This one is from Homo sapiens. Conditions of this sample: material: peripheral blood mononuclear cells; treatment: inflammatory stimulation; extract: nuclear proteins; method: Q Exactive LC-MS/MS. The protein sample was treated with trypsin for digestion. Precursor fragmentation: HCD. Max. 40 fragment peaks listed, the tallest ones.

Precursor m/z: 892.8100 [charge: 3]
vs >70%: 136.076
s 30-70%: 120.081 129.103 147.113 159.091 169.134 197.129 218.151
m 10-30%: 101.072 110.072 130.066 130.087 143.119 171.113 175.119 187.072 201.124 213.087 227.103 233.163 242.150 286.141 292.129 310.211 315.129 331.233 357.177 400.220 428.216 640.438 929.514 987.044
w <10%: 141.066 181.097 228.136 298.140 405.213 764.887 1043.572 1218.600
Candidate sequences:
- ADLGAYLN[Deamidated]PRPPAPEAWSEPVLLAK [very likely, 85%]
Elemental formula: C124H190N30O36 | Monoisotopic mass: 2675.3959 Da | Bond coverage: 10 of 24 | Protein match: Sialidase-2 (NEU2, Q9Y3R4) | Residues: 305-329 | Taxon: Homo sapiens | Precursor neutral mass: 2675.408 Da
Identified fragments: y(1)+ (147.113) | y(2)+ (218.151) | y(3)+ (331.233) | y(6)+ (640.438) | y(17)++ (929.514) | y(18)++ (987.044) | y(19)++ (1043.572) | b(2)+ (187.072) | b(4)+ (357.177) | b(5)+ (428.216) | y(1)-H2O+ (129.103) | y(1)-NH3+ (130.087) | y(2)-NH3+ (201.124) | a(5)+ (400.220) | int. LG-CO (143.119) | int. PV-CO (169.134) | int. LG (171.113) | int. PV (197.129) | int. N[Deamidated]P (213.087) | int. PE (227.103) | int. LGA (242.150) | int. DLG (286.141) | int. GAY (292.129) | int. APE (298.140) | int. PVL (310.211) | int. LGAY (405.213) | immonium Y (136.076) | immonium W (159.091)